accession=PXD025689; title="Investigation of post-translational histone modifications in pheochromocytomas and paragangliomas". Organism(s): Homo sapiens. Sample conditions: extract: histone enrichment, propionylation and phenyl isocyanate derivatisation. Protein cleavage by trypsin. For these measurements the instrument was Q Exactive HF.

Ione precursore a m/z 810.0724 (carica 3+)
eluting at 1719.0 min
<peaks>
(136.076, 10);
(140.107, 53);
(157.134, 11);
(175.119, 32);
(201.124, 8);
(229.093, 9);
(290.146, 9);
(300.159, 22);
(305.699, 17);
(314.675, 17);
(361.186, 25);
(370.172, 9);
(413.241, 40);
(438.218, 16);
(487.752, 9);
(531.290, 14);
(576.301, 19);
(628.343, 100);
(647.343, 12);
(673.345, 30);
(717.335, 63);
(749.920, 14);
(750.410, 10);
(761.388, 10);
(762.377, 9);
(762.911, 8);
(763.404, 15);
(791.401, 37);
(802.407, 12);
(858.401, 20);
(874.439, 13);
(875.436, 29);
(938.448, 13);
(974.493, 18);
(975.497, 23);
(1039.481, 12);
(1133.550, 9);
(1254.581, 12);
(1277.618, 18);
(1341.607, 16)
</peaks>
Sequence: K[+56.0262]DLYANNVLSGGTTM[+15.9949]YPGIADR (confidence 0.75) or [+56.0262]-KDLYANNVLSGGTTM[+15.9949]YPGIADR (confidence 0.15)
Labelled peaks for the leading candidate:
<peaks>
(136.076, 10) "Imm-Y";
(140.107, 53) "n/a";
(157.134, 11) "a1";
(175.119, 32) "y1";
(201.124, 8) "internal LS";
(229.093, 9) "internal NN";
(290.146, 9) "y2";
(300.159, 22) "b2";
(305.699, 17) "n/a";
(314.675, 17) "y6++";
(361.186, 25) "y3";
(370.172, 9) "n/a";
(413.241, 40) "b3";
(438.218, 16) "b7++";
(487.752, 9) "b8++";
(531.290, 14) "y5";
(576.301, 19) "b4";
(628.343, 100) "y6";
(647.343, 12) "b5";
(673.345, 30) "n/a";
(717.335, 63) "n/a";
(749.920, 14) "n/a";
(750.410, 10) "n/a";
(761.388, 10) "b6";
(762.377, 9) "n/a";
(762.911, 8) "n/a";
(763.404, 15) "n/a";
(791.401, 37) "y7";
(802.407, 12) "n/a";
(858.401, 20) "b7-NH3";
(874.439, 13) "y8-CH4SO";
(875.436, 29) "b7";
(938.448, 13) "y8";
(974.493, 18) "b8";
(975.497, 23) "y9-CH4SO";
(1039.481, 12) "y9";
(1133.550, 9) "n/a";
(1254.581, 12) "y12";
(1277.618, 18) "y13-CH4SO";
(1341.607, 16) "y13"
</peaks>